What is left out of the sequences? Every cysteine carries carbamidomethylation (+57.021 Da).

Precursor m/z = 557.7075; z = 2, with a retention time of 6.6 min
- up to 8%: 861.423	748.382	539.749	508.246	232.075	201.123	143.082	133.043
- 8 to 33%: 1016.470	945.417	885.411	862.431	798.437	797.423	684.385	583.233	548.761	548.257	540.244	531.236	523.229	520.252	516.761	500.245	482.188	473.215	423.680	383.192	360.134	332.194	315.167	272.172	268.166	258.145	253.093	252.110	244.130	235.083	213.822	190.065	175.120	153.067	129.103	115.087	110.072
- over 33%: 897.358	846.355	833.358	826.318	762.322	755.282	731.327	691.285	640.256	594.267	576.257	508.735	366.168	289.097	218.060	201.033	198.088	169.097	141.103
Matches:
- GCAADGTM(+15.99)CR | almost certain
Molecular formula: C39H67N15O17S3
Peptide ends: one end was not made by the enzyme
Residues the ladder does not order: G1-C2, M8-C9
Fragment matches: {"C(cam) immonium": 133.043, "y1": 175.120, "a2": 190.065, "b2": 218.060, "b3": 289.097, "b4": 360.134, "y3": 482.188, "y5-CH4SO": 576.257, "y4": 583.233, "y5": 640.256, "y6-CH4SO": 691.285, "y6": 755.282, "y7-CH4SO": 762.322, "y7": 826.318, "y8-CH4SO": 833.358, "y8": 897.358}

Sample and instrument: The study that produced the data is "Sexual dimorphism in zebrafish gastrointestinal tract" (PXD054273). The sample was prepared from Danio rerio. GI tract homogenized in 1% SDS with sonication; proteins run ~2 cm into 12% SDS-PAGE, in-gel reduction, alkylation and trypsin digestion; peptides extracted with formic acid/acetonitrile; label-free LC-MS/MS on Q Exactive HF. Experimental condition: material: gastrointestinal tract. Protease: trypsin. Instrument: Q Exactive HF (fragmentation by HCD).